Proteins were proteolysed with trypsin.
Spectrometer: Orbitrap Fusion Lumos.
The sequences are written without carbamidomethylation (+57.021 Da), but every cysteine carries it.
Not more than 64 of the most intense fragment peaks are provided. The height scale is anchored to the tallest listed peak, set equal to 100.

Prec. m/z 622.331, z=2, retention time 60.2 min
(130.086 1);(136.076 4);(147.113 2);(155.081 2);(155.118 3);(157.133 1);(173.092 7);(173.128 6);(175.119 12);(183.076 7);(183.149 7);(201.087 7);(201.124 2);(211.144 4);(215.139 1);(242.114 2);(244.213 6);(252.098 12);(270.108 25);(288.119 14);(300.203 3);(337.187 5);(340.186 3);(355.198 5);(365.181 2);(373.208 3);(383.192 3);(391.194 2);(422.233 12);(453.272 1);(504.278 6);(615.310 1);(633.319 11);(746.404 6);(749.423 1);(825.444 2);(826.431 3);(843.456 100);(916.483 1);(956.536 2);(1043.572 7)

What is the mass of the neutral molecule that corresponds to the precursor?
(m/z − 1.00728) × 2 = 1242.647 Da.

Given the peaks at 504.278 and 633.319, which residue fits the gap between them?
Gap 129.041: glutamate (E), residue mass 129.043.

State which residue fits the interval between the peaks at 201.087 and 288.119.
The observed gap, 87.032, agrees with the residue mass of serine (S), 87.032.

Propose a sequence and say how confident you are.
* EASIPIELTDR [0.99]

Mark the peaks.
m/z 175.12: y1
m/z 391.19: y3
m/z 504.28: y4
m/z 633.32: y5
m/z 746.40: y6
m/z 843.46: y7
m/z 422.23: y7 2+
m/z 956.54: y8
m/z 1043.57: y9
m/z 201.09: b2
m/z 288.12: b3
m/z 615.31: y5-H2O
m/z 825.44: y7-H2O
m/z 826.43: y7-NH3
m/z 183.08: b2-H2O
m/z 270.11: b3-H2O
m/z 383.19: b4-H2O
m/z 173.09: a2
m/z 173.13: internal-SI-CO
m/z 183.15: internal-IP-CO
m/z 201.12: internal-SI
m/z 211.14: internal-IP
m/z 215.14: internal-LT
m/z 340.19: internal-PIE
m/z 453.27: internal-IPIE

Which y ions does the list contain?
y1, y3, y4, y5, y6, y7, y8 and y9.

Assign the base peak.
You are looking at y7 at m/z 843.456, which corresponds to the last 7 residues (PIELTDR), charge 1+.

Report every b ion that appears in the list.
b2 and b3.